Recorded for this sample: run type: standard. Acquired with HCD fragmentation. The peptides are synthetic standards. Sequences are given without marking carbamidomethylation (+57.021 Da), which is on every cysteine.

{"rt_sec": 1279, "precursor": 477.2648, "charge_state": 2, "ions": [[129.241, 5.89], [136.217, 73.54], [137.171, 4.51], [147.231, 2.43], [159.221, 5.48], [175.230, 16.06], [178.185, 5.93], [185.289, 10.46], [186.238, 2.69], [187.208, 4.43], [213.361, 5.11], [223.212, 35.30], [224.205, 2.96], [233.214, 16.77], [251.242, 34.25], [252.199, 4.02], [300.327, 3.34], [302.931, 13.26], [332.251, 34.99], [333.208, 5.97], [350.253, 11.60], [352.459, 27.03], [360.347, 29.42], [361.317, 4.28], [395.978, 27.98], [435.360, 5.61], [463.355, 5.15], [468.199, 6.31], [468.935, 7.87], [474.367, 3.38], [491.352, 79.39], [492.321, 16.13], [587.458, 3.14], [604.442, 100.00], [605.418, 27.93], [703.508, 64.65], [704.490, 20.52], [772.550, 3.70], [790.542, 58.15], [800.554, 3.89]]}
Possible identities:
1. YSVIMGKR, 60%
Fragment matches: none made